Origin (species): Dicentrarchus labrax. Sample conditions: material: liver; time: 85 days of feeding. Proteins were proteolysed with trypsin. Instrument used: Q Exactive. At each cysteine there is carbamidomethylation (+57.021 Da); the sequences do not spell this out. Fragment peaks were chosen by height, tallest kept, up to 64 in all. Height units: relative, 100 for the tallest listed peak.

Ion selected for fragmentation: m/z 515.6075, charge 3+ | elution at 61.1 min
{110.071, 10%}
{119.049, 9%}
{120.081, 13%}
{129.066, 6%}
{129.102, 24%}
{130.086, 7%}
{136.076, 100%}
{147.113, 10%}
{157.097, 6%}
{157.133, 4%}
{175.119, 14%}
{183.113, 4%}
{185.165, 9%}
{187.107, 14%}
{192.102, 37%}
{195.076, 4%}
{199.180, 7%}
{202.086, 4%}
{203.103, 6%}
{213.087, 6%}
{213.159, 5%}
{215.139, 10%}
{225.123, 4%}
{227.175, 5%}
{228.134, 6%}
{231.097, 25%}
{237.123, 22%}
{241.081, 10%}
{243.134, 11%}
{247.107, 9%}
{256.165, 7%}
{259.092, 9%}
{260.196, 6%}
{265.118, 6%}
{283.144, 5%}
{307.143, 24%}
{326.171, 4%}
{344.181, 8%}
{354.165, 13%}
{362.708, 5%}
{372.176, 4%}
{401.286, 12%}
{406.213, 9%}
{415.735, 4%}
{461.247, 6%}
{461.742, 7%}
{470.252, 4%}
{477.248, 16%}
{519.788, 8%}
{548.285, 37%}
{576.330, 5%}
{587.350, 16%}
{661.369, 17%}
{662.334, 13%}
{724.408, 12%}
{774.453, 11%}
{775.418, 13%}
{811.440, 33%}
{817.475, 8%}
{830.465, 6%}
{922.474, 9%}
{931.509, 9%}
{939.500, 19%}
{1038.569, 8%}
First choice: YTELVQSHADLLR - 99%
PTMs: none
Elemental formula: C68H109N19O22
Monoisotopic mass: 1543.7995 Da
Explained intensity: 41%
Bond coverage: 9 of 12
Taxon: Dicentrarchus labrax
Neutral mass: 1543.801 Da
Identified fragments:
{110.071, 10%} = imm(H)
{119.049, 9%} = unknown
{120.081, 13%} = unknown
{129.066, 6%} = unknown
{129.102, 24%} = unknown
{130.086, 7%} = unknown
{136.076, 100%} = imm(Y)
{147.113, 10%} = unknown
{157.097, 6%} = unknown
{157.133, 4%} = unknown
{175.119, 14%} = y1+
{183.113, 4%} = unknown
{185.165, 9%} = unknown
{187.107, 14%} = unknown
{192.102, 37%} = unknown
{195.076, 4%} = unknown
{199.180, 7%} = unknown
{202.086, 4%} = unknown
{203.103, 6%} = unknown
{213.087, 6%} = unknown
{213.159, 5%} = unknown
{215.139, 10%} = unknown
{225.123, 4%} = unknown
{227.175, 5%} = unknown
{228.134, 6%} = unknown
{231.097, 25%} = unknown
{237.123, 22%} = a2+
{241.081, 10%} = unknown
{243.134, 11%} = unknown
{247.107, 9%} = b2-H2O+
{256.165, 7%} = unknown
{259.092, 9%} = unknown
{260.196, 6%} = unknown
{265.118, 6%} = b2+
{283.144, 5%} = unknown
{307.143, 24%} = unknown
{326.171, 4%} = int TEL-H2O
{344.181, 8%} = int TEL
{354.165, 13%} = unknown
{362.708, 5%} = y6++
{372.176, 4%} = unknown
{401.286, 12%} = y3+
{406.213, 9%} = unknown
{415.735, 4%} = unknown
{461.247, 6%} = y8-H2O++
{461.742, 7%} = y8-NH3++
{470.252, 4%} = y8++
{477.248, 16%} = unknown
{519.788, 8%} = y9++
{548.285, 37%} = unknown
{576.330, 5%} = y10++
{587.350, 16%} = y5+
{661.369, 17%} = unknown
{662.334, 13%} = unknown
{724.408, 12%} = y6+
{774.453, 11%} = unknown
{775.418, 13%} = unknown
{811.440, 33%} = y7+
{817.475, 8%} = unknown
{830.465, 6%} = unknown
{922.474, 9%} = y8-NH3+
{931.509, 9%} = unknown
{939.500, 19%} = y8+
{1038.569, 8%} = y9+